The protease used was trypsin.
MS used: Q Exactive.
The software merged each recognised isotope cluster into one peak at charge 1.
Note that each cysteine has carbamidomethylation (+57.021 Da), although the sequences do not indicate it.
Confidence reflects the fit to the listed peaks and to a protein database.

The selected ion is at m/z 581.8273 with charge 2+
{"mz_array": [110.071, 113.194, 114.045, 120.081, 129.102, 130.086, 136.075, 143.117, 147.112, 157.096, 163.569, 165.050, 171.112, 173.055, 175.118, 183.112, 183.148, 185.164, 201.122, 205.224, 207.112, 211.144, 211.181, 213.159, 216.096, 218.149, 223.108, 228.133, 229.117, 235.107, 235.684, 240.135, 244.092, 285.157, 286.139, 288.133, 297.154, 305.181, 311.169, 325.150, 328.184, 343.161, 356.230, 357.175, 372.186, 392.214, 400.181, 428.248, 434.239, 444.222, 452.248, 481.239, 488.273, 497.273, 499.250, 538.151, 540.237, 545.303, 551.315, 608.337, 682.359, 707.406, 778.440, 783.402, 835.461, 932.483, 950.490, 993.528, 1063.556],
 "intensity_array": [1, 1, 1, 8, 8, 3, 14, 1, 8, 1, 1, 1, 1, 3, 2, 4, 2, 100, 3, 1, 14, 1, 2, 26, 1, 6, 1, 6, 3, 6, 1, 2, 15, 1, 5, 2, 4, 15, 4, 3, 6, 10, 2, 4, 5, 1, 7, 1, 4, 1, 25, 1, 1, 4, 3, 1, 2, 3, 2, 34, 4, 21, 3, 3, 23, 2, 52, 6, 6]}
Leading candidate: VLDGAVGVFSAK (prob. 99%)
Modified residues: none
Precursor error: +0.6 ppm
Share of listed intensity explained: 80%
Backbone bonds with an ion: 10 of 11
Neutral mass: 1161.640 Da
Annotated peaks: imm. F = 120.081; y(1)-H2O = 129.102; y(1)-NH3 = 130.086; internal-AV-CO = 143.117; y(1) = 147.112; internal-VG = 157.096; internal-AV = 171.112; internal-DG = 173.055; a(2) = 185.164; y(2)-NH3 = 201.122; internal-FS-CO = 207.112; b(2) = 213.159; y(2) = 218.149; internal-GAV = 228.133; internal-LD = 229.117; internal-FS = 235.107; internal-DGA = 244.092; internal-GAVG = 285.157; internal-LDG = 286.139; y(3) = 305.181; b(3) = 328.184; internal-DGAV = 343.161; internal-LDGA = 357.175; y(4)-H2O = 434.239; y(4) = 452.248; y(5) = 551.315; y(6) = 608.337; y(7) = 707.406; y(8) = 778.440; y(9) = 835.461; y(10)-H2O = 932.483; y(10) = 950.490